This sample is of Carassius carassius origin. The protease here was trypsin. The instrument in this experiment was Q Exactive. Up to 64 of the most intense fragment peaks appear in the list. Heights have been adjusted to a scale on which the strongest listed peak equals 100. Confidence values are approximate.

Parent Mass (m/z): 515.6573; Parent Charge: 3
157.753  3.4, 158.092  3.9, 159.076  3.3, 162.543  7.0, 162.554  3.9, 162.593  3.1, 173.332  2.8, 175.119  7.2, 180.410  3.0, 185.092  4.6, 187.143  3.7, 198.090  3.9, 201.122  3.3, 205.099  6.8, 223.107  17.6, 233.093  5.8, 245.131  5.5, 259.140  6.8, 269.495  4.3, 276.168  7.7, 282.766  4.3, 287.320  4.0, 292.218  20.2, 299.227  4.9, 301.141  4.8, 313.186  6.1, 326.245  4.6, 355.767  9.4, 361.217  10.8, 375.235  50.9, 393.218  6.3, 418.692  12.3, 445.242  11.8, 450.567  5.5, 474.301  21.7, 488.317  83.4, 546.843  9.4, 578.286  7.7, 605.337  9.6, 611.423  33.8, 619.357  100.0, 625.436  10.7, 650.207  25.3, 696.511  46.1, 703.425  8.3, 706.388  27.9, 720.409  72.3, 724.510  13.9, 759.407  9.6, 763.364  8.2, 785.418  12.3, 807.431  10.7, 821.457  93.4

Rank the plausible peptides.
KLKGAILTTMLVTR [99%]

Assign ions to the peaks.
619.357: y5
821.457: y7
488.317: y4
720.409: y6
375.235: y3
696.511: a7
611.423: b6
724.510: b7
276.168: y2
175.119: y1
259.140: y2-NH3
205.099: internal-TM-CO
233.093: internal-TM
245.131: internal-ML
158.092: y1-NH3
201.122: internal-VT

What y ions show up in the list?
y1, y2, y3, y4, y5, y6 and y7.

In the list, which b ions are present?
b6 and b7.